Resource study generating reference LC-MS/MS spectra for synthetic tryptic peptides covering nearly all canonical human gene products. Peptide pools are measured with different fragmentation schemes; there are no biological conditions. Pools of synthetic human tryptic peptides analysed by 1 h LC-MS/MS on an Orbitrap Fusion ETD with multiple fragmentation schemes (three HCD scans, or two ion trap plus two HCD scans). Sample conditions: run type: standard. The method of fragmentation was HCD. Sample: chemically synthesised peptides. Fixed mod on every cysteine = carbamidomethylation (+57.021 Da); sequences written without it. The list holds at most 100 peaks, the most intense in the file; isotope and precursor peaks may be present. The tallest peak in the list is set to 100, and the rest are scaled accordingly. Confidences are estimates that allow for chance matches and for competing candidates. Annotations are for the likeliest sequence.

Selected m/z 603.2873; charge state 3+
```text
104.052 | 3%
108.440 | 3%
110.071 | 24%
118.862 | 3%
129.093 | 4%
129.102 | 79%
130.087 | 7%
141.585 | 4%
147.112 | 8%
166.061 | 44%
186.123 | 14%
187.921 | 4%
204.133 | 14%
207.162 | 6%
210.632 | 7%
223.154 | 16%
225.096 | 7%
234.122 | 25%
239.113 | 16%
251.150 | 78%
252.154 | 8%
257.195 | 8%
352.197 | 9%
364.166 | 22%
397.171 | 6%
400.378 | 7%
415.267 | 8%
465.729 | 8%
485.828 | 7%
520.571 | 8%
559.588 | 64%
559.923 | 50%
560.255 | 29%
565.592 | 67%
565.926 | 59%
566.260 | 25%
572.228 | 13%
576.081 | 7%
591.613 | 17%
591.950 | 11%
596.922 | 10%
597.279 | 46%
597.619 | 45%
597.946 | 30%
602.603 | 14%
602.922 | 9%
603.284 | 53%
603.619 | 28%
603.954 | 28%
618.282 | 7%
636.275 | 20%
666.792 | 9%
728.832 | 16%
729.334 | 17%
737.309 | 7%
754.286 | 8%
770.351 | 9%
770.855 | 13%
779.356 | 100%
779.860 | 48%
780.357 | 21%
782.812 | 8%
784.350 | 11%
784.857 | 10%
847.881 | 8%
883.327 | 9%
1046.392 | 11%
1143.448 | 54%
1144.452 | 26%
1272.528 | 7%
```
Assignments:
ion	m/z
y1	147.112
y2	204.133
y3	364.166
y6	754.286
y7	883.327
y8	1046.392
y9	1143.448
y9++	572.228
y10++	636.275
y12++	728.832
y13++	779.356
y14++	847.881
y14+++	565.592
b2	251.150
b3	352.197
y1-H2O	129.102
y1-NH3	130.087
y2-H2O	186.123
y13-H2O++	770.351
y13-NH3++	770.855
a2	223.154
parent-H2O+++	597.279
parent+++	603.284
int HT	239.113
int KK	257.195
int TGKK	415.267
imm(H)	110.071
b2 iso1	252.154
y14+++ iso1	565.926
y14+++ iso2	566.260
parent-H2O+++ iso1	597.619
parent+++ iso1	603.619
parent+++ iso2	603.954
y12++ iso1	729.334
y13++ iso1	779.860
y13++ iso2	780.357
y9 iso1	1144.452
First choice: IHTGKKPYECTECGK
Confidence: secure, 99%
Elemental formula: C76H122N22O25S2; Monoisotopic mass: 1806.8393 Da; Error: +0.4 ppm; Share of listed intensity explained: 70%; Precursor neutral mass: 1806.840 Da; Order not fixed by the main ion series: G4-K5, C10-E12